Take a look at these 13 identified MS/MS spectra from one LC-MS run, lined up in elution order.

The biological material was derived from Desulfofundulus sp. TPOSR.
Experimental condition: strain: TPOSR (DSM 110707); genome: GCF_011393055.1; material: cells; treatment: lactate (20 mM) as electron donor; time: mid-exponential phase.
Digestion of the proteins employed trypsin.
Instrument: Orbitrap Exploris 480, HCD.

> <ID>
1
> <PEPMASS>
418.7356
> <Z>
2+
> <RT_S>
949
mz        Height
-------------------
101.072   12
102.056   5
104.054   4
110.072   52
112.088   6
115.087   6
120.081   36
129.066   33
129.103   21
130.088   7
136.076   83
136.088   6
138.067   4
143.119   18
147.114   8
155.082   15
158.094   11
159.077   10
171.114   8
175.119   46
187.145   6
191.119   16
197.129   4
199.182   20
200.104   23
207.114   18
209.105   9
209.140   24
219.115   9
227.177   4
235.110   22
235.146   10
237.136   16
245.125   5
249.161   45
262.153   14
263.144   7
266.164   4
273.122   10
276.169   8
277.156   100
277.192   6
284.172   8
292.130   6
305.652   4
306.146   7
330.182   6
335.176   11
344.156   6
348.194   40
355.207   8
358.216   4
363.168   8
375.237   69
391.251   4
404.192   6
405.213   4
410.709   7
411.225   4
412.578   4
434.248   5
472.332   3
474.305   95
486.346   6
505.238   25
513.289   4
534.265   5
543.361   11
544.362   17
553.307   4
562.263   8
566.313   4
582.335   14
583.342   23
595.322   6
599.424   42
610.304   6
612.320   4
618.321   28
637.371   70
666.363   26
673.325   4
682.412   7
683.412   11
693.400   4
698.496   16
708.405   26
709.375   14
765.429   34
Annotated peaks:
175.119,y1 +R
262.153,y2 +S
375.237,y3 +L
474.305,y4 +V
637.371,y5 +Y
708.405,y6 +A
765.429,y7 +G
129.066,b2 +AG
200.104,b3 +A
363.168,b4 +Y
158.094,y1-NH3
245.125,y2-NH3
101.072,a2
335.176,a4
292.130,internal GAY
112.088,immonium R-NH3
136.076,immonium Y
Leading candidate: AGAYVLSR
P(correct): 99%
Alternatives: nothing close

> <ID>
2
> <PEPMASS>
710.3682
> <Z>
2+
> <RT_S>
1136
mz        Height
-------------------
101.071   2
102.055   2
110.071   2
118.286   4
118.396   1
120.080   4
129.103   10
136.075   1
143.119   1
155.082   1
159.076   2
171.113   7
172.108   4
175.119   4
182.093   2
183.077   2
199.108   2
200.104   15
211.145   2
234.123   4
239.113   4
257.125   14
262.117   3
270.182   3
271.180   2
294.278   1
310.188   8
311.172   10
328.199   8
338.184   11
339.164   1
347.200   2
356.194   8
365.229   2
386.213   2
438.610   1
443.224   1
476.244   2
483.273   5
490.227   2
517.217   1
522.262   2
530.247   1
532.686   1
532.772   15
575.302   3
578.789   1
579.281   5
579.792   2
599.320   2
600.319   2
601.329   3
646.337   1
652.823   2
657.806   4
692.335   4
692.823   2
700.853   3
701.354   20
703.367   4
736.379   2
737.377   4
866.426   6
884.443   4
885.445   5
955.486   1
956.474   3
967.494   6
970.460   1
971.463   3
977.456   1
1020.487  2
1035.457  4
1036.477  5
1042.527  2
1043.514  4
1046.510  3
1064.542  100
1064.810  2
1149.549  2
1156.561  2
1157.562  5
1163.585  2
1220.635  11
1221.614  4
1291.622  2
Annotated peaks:
175.119,y1 +R
347.200,y3 +TA
476.244,y4 +E
703.367,y6 +QV
866.426,y7 +Y
967.494,y8 +T
1064.542,y9 +P
532.772,y9^2
1163.585,y10 +V
1220.635,y11 +G
646.337,y12^2 +A
200.104,b2 +QA
257.125,b3 +G
356.194,b4 +V
1046.510,y9-H2O
182.093,b2-H2O
183.077,b2-NH3
239.113,b3-H2O
338.184,b4-H2O
339.164,b4-NH3
1156.561,b11-H2O
1157.562,b11-NH3
101.071,a1
172.108,a2
328.199,a4
701.354,precursor-H2O^2
171.113,internal PT-CO
199.108,internal PT
490.227,internal PTYQ
102.055,immonium E
136.075,immonium Y
Leading candidate: QAGVPTYQVETAR
P(correct): 99%
Alternatives: nothing close

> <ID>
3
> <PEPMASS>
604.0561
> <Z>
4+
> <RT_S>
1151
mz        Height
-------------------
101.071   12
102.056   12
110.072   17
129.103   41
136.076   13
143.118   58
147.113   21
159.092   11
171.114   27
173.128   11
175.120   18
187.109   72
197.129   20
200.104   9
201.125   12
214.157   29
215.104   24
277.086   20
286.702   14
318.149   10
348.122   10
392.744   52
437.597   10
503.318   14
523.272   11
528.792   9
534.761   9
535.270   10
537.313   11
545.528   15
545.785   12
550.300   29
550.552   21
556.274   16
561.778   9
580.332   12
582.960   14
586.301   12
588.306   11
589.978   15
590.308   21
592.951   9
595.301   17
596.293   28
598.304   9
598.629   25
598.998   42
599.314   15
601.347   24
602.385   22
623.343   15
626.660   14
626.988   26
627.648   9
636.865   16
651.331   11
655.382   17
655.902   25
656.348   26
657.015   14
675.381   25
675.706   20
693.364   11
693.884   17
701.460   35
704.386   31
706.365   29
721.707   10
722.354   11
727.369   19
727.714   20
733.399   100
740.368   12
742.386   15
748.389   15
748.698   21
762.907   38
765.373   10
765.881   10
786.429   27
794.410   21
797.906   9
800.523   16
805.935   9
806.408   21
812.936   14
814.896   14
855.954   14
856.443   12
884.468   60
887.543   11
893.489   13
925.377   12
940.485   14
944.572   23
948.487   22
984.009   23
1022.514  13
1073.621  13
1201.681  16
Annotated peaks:
175.120,y1 +R
534.761,y9^2
706.365,y12^2 +TNK
762.907,y13^2 +L
855.954,y15^2 +SV
884.468,y16^2 +G
589.978,y16^3
948.487,y17^2 +Q
984.009,y18^2 +A
656.348,y18^3
586.301,y21^4 +VM[+15.9949]E
171.114,b2 +AV
318.149,b3 +M[+15.9949]
590.308,y10-NH3^2
143.118,a2
101.071,immonium Q
102.056,immonium E
136.076,immonium Y
Leading candidate: AVM[+15.9949]EAQGSVLTNKYAEGYPGRR
P(correct): 90%
Alternatives: nothing close
Probably co-isolated: QIANNAGAEGSVVVEKVK, 3+, precursor 605.00. Ions: y1 147.113, y4 503.318, y5 602.385, y6 701.460, b8 740.368, y7 800.523, y10 1073.621, y12 1201.681

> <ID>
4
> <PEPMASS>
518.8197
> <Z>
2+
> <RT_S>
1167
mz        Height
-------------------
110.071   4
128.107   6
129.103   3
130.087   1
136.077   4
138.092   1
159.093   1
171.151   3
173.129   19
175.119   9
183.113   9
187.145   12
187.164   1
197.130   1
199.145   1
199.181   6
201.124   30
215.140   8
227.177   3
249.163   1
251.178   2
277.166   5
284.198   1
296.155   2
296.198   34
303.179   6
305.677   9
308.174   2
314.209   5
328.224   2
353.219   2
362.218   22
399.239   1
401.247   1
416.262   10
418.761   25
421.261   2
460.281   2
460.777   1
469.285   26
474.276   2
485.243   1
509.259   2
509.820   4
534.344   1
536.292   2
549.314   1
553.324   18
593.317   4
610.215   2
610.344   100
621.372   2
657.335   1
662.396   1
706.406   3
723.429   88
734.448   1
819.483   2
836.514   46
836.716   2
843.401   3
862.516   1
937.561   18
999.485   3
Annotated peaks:
175.119,y1 +R
303.179,y2 +Q
416.262,y3 +L
553.324,y4 +H
277.166,y4^2
610.344,y5 +G
305.677,y5^2
723.429,y6 +L
362.218,y6^2
836.514,y7 +I
418.761,y7^2
937.561,y8 +T
469.285,y8^2
201.124,b2 +VT
314.209,b3 +I
621.372,b6 +LGH
862.516,b8 +LQ
399.239,y3-NH3
536.292,y4-NH3
593.317,y5-NH3
706.406,y6-NH3
819.483,y7-NH3
460.281,y8-H2O^2
183.113,b2-H2O
296.198,b3-H2O
173.129,a2
187.145,internal TI-CO
197.130,internal TI-H2O
199.181,internal IL-CO
215.140,internal TI
227.177,internal IL
284.198,internal ILG
308.174,internal LGH
328.224,internal TIL
421.261,internal ILGH
110.071,immonium H
Leading candidate: VTILGHLQR
P(correct): 99%
Alternatives: nothing close

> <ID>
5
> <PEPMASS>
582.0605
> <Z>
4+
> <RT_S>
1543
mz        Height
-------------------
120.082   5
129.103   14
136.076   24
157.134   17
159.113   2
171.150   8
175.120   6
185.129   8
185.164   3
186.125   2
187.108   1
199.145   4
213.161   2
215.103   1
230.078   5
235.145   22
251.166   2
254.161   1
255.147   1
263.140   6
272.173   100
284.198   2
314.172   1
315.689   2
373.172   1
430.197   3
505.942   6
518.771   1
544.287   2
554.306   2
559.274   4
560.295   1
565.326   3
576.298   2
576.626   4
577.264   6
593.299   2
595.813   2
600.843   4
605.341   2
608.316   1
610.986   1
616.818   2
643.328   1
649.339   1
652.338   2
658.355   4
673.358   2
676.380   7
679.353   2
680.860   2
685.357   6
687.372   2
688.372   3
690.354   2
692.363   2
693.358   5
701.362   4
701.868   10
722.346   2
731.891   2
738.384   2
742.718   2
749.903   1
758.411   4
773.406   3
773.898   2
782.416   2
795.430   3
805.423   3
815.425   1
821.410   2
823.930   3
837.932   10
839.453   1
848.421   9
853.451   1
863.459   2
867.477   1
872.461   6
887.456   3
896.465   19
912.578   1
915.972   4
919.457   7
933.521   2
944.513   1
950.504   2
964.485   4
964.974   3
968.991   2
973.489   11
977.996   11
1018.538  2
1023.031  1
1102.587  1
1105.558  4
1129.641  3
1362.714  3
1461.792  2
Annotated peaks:
175.120,y1 +R
272.173,y2 +P
701.362,y6
848.421,y7 +F
560.295,y10^2 +GTL
595.813,y11^2 +A
688.372,y19^3
742.718,y20^3 +Y
263.140,b2 +VY
593.299,b5 +SDK
692.363,b6 +V
821.410,b7 +E
518.771,b9^2 +KS
685.357,b19^3
254.161,y2-H2O
255.147,y2-NH3
1023.031,y19-H2O^2
1018.538,b9-H2O
235.145,a2
159.113,internal SV-CO
186.125,internal GK
187.108,internal SV
373.172,internal KED
430.197,internal GKED
120.082,immonium F
136.076,immonium Y
Leading candidate: VYSDKVEKSVAGTLFGKEDPR
P(correct): 99%
Alternatives: nothing close

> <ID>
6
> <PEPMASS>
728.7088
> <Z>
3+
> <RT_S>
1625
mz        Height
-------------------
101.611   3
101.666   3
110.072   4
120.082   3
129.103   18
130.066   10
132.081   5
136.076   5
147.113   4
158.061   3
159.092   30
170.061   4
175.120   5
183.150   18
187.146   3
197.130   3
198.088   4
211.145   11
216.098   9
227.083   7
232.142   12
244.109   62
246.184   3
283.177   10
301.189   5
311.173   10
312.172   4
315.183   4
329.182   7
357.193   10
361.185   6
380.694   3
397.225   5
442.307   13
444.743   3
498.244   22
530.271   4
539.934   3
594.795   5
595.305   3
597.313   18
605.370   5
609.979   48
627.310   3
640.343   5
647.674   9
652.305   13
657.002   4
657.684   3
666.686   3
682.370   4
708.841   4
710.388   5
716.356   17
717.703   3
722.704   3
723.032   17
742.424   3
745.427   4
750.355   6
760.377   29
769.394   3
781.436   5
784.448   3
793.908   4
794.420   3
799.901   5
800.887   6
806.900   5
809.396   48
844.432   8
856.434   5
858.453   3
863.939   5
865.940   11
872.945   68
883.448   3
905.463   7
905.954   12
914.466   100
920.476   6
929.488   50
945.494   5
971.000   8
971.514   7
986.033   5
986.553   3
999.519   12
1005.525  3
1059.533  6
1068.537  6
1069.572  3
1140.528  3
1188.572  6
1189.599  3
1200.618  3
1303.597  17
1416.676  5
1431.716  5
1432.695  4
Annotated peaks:
175.120,y1 +R
232.142,y2 +G
361.185,y3 +E
498.244,y4 +H
597.313,y5 +V
760.377,y6 +Y
380.694,y6^2
444.743,y7^2 +K
945.494,y8 +G
1059.533,y9 +N
530.271,y9^2
1188.572,y10 +E
594.795,y10^2
652.305,y11^2 +D
1431.716,y12 +K
716.356,y12^2
809.396,y13^2 +W
865.940,y14^2 +I
914.466,y15^2 +P
609.979,y15^3
971.000,y16^2 +L
647.674,y16^3
999.519,y17^2 +G
666.686,y17^3
244.109,b2 +WG
357.193,b3 +L
800.887,y13-NH3^2
905.463,y15-H2O^2
905.954,y15-NH3^2
722.704,precursor-H2O^3
723.032,precursor-NH3^3
183.150,internal LP-CO
211.145,internal LP
315.183,internal WK
397.225,internal PIW
769.394,internal PIWKDE
110.072,immonium H
136.076,immonium Y
159.092,immonium W
Leading candidate: WGLPIWKDENGKYVHEGR
P(correct): 99%
Alternatives: nothing close
Probably co-isolated: GGTILGTTNRDNPFHYPVVK, 3+, precursor 729.39. Ions: y1 147.113, b3 216.098, y2 246.184, b4 329.182, y4 442.307, y5 605.370, y6 742.424, y8 986.553

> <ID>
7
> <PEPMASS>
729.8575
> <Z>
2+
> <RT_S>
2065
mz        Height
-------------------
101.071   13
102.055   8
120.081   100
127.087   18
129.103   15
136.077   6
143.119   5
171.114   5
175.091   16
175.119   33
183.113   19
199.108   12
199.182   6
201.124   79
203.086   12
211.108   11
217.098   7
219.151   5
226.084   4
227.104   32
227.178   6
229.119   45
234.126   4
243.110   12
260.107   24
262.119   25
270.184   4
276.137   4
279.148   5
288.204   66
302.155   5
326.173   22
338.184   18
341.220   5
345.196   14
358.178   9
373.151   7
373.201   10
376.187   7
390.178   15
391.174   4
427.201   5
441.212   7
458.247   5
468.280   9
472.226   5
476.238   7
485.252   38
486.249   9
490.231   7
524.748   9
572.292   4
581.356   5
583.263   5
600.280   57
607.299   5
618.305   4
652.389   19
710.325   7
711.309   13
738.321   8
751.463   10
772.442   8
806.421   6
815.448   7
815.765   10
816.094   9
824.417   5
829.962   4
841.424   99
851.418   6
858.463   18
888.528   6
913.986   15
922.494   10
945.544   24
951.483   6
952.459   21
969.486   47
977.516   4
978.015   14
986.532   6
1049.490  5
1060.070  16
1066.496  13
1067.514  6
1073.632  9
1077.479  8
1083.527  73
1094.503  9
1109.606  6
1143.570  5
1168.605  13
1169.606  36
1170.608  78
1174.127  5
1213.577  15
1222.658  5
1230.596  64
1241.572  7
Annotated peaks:
175.119,y1 +R
338.184,y2 +Y
485.252,y3 +F
600.280,y4 +D
841.424,y6 +LQ
969.486,y7 +Q
1083.527,y8 +N
1230.596,y9 +F
229.119,b2 +EV
376.187,b3 +F
490.231,b4 +N
710.325,y5-H2O
711.309,y5-NH3
952.459,y7-NH3
476.238,y7-H2O^2
1066.496,y8-NH3
1213.577,y9-NH3
211.108,b2-H2O
358.178,b3-H2O
102.055,a1
201.124,a2
234.126,internal FN-CO
243.110,internal NQ
262.119,internal FN
390.178,internal FNQ
101.071,immonium Q
120.081,immonium F
136.077,immonium Y
Leading candidate: EVFNQLQDFYR
P(correct): 99%
Alternatives: nothing close

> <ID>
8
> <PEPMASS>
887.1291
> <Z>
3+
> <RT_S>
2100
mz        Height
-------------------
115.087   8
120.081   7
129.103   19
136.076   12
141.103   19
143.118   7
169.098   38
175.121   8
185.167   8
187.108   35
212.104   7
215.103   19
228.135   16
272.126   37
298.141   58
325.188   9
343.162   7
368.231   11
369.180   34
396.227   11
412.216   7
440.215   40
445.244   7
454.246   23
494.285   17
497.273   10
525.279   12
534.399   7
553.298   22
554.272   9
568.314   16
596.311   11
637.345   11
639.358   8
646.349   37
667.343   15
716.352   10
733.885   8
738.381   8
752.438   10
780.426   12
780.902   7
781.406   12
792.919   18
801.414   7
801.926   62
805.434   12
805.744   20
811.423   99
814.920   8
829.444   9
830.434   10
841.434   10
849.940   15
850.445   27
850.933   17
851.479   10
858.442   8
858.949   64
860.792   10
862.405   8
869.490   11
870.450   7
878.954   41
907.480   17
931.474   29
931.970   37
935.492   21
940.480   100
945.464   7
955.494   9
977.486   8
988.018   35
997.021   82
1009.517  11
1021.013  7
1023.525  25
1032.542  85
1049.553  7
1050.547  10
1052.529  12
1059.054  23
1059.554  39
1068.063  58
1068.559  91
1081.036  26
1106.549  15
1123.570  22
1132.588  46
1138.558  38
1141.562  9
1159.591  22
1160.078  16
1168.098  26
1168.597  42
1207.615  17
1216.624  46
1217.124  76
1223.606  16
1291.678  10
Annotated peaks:
175.121,y1 +R
494.285,y3 +RY
907.480,y7
454.246,y7^2
1291.678,y11
646.349,y11^2
801.926,y14^2 +PVD
858.949,y15^2 +N
940.480,y16^2 +Y
997.021,y17^2 +L
1032.542,y18^2 +A
1068.063,y19^2 +A
1132.588,y20^2 +E
1168.098,y21^2 +A
1216.624,y22^2 +P
811.423,y22^3
228.135,b3 +GGL
325.188,b4 +P
396.227,b5 +A
596.311,b7 +EA
667.343,b8 +A
780.426,b9 +L
445.244,y7-H2O^2
637.345,y11-H2O^2
792.919,y14-H2O^2
849.940,y15-H2O^2
850.445,y15-NH3^2
931.474,y16-H2O^2
931.970,y16-NH3^2
988.018,y17-H2O^2
1023.525,y18-H2O^2
1059.054,y19-H2O^2
1059.554,y19-NH3^2
1123.570,y20-H2O^2
1159.591,y21-NH3^2
1207.615,y22-H2O^2
368.231,a5
568.314,a7
752.438,a9
141.103,internal PA-CO
169.098,internal PA
187.108,internal VD-CO
212.104,internal NP
215.103,internal VD
272.126,internal AEA
298.141,internal PAE
343.162,internal AEAA
369.180,internal PAEA
440.215,internal PAEAA
553.298,internal PAEAAL
136.076,immonium Y
1068.559,y19^2 M+1
1168.597,y21^2 M+1
1217.124,y22^2 M+1
Leading candidate: GGLPAEAALYNPVDVLGDARADRYR
P(correct): 99%
Alternatives: nothing close

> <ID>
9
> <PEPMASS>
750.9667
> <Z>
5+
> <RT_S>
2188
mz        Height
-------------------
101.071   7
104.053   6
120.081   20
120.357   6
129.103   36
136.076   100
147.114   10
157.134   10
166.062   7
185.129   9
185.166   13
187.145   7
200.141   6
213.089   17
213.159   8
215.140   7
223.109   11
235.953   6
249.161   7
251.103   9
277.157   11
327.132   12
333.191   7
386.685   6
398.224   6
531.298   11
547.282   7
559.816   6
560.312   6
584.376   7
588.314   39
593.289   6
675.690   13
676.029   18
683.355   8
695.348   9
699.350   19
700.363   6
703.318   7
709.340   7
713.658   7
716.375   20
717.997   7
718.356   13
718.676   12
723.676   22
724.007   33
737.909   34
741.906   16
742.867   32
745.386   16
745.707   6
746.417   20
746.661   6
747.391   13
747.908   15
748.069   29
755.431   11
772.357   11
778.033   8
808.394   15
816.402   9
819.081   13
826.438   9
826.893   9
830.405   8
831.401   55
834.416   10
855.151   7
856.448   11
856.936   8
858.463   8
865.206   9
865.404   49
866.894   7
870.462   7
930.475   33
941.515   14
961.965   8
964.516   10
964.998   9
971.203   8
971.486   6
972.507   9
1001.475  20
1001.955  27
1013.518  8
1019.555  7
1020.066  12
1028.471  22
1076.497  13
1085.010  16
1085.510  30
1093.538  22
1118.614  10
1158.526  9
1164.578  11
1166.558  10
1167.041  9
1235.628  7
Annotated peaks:
147.114,y1 +K
333.191,y2 +W
531.298,y4 +PT
588.314,y5 +G
716.375,y6 +Q
831.401,y7 +D
930.475,y8 +V
1093.538,y9 +Y
547.282,y9^2
1164.578,y10 +A
1235.628,y11 +A
213.159,b2 +VI
755.431,b8
742.867,b14^2
808.394,b15^2 +M
865.404,b16^2 +N
1028.471,b19^2 +PDN
1085.010,b20^2 +L
723.676,b20^3
1166.558,b21^2 +Y
778.033,b21^3
129.103,y1-H2O
699.350,y6-NH3
1076.497,y9-NH3
185.166,a2
327.132,internal NPD
101.071,immonium Q
104.053,immonium M
136.076,immonium Y
724.007,b20^3 M+1
1085.510,b20^2 M+1
Leading candidate: VIKSAAANAEHNYDMNPDNLYIAAAYVDQGPTWK
P(correct): 99%
Alternatives: nothing close

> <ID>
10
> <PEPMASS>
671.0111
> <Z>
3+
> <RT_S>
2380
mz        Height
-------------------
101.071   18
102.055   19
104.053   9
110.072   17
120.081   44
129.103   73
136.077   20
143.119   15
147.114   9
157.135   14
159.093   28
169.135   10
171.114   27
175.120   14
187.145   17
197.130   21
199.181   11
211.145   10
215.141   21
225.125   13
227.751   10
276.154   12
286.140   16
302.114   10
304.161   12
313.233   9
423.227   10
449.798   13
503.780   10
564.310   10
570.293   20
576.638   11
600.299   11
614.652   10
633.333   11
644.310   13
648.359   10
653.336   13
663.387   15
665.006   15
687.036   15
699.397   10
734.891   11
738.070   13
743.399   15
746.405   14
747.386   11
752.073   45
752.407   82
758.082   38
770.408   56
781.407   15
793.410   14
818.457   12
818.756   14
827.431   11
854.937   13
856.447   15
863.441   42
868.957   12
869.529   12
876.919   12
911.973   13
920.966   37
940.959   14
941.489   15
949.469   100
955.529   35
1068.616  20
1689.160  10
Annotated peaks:
147.114,y1 +K
276.154,y2 +E
423.227,y3 +F
570.293,y4 +F
827.431,y6 +EK
734.891,y11^2
770.408,y12^2 +A
863.441,y13^2 +W
920.966,y14^2 +D
949.469,y15^2 +G
171.114,b2 +LG
286.140,b3 +D
941.489,b8
129.103,y1-H2O
854.937,y13-NH3^2
940.959,y15-NH3^2
143.119,a2
665.006,precursor-H2O^3
102.055,immonium E
120.081,immonium F
159.093,immonium W
Leading candidate: LGDWAERIGWEKFFEK
P(correct): 99%
Alternatives: nothing close

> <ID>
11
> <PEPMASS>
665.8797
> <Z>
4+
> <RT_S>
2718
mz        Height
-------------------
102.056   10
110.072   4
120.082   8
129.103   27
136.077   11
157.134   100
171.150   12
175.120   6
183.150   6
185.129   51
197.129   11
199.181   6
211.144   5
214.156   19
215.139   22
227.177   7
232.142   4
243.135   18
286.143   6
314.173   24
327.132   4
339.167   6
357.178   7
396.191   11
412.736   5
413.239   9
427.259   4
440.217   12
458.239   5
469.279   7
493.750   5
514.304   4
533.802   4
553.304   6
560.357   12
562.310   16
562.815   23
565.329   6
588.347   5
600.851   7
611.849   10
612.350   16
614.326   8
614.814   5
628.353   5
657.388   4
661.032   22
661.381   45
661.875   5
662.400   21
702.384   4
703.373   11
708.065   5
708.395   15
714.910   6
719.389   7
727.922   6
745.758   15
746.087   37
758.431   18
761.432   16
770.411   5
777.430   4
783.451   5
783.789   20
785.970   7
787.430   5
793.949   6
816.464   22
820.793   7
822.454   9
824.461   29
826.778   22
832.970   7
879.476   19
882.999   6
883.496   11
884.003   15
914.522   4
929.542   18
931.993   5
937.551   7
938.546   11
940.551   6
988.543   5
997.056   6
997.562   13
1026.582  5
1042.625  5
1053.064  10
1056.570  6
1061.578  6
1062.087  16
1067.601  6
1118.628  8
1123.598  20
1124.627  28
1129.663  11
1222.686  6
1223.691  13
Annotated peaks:
175.120,y1 +R
560.357,y5
824.461,y7 +YT
412.736,y7^2
937.551,y8 +I
469.279,y8^2
533.802,y9^2 +E
562.310,y10^2 +G
1222.686,y11 +V
611.849,y11^2
661.381,y12^2 +V
882.999,y16^2
185.129,b2 +AL
314.173,b3 +E
427.259,b4 +I
997.562,b9
553.304,y10-H2O^2
879.476,b8-NH3
661.875,b12-NH3^2
157.134,a2
286.143,internal VGE
339.167,internal IEN-H2O
357.178,internal IEN
413.239,internal DVVV
102.056,immonium E
136.077,immonium Y
562.815,y10^2 M+1
883.496,y16^2 M+1
884.003,y16^2 M+2
Leading candidate: ALEIIENITKDVVVGEIYTGKVTR
P(correct): 99%
Alternatives: nothing close

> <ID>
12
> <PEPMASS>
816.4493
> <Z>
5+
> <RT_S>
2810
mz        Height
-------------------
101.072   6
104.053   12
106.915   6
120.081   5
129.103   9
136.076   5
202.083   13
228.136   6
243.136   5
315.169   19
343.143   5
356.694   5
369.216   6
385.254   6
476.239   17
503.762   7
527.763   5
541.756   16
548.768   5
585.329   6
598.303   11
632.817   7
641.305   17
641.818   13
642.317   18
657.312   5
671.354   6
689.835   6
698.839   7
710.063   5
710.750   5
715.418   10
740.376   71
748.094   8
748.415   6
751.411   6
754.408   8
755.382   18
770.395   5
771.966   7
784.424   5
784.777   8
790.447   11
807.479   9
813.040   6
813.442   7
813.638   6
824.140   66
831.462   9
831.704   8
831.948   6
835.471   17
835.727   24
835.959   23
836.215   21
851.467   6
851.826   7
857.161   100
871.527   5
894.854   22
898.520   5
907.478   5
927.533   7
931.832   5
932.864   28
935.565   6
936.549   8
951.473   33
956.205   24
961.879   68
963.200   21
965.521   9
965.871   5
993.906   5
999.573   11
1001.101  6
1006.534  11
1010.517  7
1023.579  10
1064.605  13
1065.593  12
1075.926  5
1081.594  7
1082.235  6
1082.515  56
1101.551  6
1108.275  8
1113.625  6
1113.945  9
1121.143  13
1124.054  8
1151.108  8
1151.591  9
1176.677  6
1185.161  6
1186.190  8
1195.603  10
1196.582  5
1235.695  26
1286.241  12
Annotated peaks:
385.254,y3 +IPR
585.329,y5 +AE
1023.579,y9
715.418,y12^2 +HRL
771.966,y13^2 +L
807.479,y14^2 +A
871.527,y15^2 +K
935.565,y16^2 +Q
1064.605,y18^2 +EE
710.063,y18^3
1121.143,y19^2 +L
1185.161,y20^2 +Q
790.447,y20^3
1235.695,y21^2 +T
824.140,y21^3
857.161,y22^3 +V
894.854,y23^3 +L
932.864,y24^3 +N
961.879,y25^3 +S
999.573,y26^3 +I
1113.625,y30^3
641.305,b5
740.376,b6 +V
951.473,b9 +PGG
476.239,b9^2
1082.515,b10 +M
541.756,b10^2
1195.603,b11 +I
598.303,b11^2
641.818,b12^2 +S
698.839,b13^2 +N
755.382,b14^2 +L
1176.677,y20-NH3^2
632.817,b12-H2O^2
689.835,b13-H2O^2
813.040,precursor-NH3^5
202.083,internal SN
228.136,internal QV
243.136,internal LE
315.169,internal ISN
343.143,internal PGGM
101.072,immonium Q
104.053,immonium M
120.081,immonium F
642.317,b12^2 M+1
Leading candidate: VFEHQVPGGMISNLVTQLEEQKALHRLPEVLAEIPR
P(correct): 99%
Alternatives: nothing close

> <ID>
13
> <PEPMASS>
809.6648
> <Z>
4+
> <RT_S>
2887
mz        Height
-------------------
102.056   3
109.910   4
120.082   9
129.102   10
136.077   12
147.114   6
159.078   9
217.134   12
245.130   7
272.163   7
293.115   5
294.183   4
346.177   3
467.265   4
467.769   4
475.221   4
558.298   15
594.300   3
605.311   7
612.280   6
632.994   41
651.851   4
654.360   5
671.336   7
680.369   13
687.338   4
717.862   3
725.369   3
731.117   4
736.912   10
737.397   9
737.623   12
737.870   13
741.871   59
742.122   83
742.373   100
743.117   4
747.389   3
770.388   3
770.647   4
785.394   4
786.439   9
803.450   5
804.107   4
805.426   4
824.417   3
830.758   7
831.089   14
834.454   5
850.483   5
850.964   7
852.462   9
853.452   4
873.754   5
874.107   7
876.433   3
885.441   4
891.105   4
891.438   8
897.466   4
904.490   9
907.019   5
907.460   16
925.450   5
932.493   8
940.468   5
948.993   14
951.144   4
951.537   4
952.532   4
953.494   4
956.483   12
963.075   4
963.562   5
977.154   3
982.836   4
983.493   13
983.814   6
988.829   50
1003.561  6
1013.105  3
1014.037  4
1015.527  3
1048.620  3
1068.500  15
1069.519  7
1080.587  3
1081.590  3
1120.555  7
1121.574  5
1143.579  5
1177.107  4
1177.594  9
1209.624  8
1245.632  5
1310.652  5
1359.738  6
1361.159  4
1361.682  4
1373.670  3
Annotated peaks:
147.114,y1 +K
294.183,y2 +F
558.298,y9^2
948.993,y15^2
632.994,y15^3
671.336,y16^3 +D
1120.555,y18^2 +ID
747.389,y18^3
1177.107,y19^2 +L
1245.632,y20^2 +H
830.758,y20^3
907.460,y22^3 +TE
956.483,y23^3 +F
988.829,y24^3 +P
741.871,y24^4
159.078,b2 +TG
272.163,b3 +I
129.102,y1-H2O
940.468,y15-NH3^2
346.177,internal PFT
475.221,internal PFTE
612.280,internal PFTEH
725.369,internal PFTEHL
102.056,immonium E
120.082,immonium F
136.077,immonium Y
742.122,y24^4 M+1
742.373,y24^4 M+2
831.089,y20^3 M+1
Leading candidate: TGIPFTEHLIDDYRLAYDTFRTSTQFK
P(correct): 99%
Alternatives: nothing close